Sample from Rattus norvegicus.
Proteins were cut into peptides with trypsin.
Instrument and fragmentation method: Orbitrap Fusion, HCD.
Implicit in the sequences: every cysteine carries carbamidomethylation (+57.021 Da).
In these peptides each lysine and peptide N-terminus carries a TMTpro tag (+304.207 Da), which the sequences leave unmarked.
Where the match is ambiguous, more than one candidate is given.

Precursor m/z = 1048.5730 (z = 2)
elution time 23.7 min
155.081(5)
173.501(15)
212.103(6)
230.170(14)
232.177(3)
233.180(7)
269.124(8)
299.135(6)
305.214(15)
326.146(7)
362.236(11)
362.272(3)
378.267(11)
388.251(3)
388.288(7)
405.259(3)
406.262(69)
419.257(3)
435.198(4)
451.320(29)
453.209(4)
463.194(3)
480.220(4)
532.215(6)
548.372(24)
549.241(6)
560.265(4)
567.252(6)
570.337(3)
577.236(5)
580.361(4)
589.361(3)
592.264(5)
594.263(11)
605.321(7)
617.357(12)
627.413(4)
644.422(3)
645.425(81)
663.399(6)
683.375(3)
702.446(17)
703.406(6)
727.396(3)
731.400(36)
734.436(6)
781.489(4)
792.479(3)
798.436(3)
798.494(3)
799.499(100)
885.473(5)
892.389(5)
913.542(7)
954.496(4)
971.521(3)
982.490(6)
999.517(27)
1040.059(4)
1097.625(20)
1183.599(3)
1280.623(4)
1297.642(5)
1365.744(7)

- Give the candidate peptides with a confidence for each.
  TPNNPGNPSNPGPPK
P(correct): 0.99

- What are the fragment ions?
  [(155.081, "PG internal"), (212.103, "PN internal"), (269.124, "NPG internal"), (299.135, "NPS internal"), (305.214, "whole tag"), (326.146, "PNN internal"), (378.267, "a_1"), (406.262, "b_1"), (451.320, "y_1"), (453.209, "PGNPS internal"), (480.220, "PNNPG internal"), (548.372, "y_2"), (567.252, "PGNPSN internal"), (589.361, "a_3"), (594.263, "PNNPGN internal"), (617.357, "b_3"), (627.413, "y_3-H2O"), (645.425, "y_3"), (683.375, "y_11++"), (702.446, "y_4"), (703.406, "a_4"), (731.400, "b_4"), (799.499, "y_5"), (885.473, "b_6"), (913.542, "y_6"), (971.521, "a_7"), (982.490, "b_7-NH3"), (999.517, "b_7"), (1040.059, "parent-NH3++"), (1097.625, "y_8"), (1183.599, "b_9"), (1280.623, "b_10-NH3"), (1297.642, "b_10"), (1365.744, "y_11")]

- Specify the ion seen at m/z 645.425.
  The peak at m/z 645.425 is assigned to y_3, which represents the last 3 residues (PPK), charge 1+.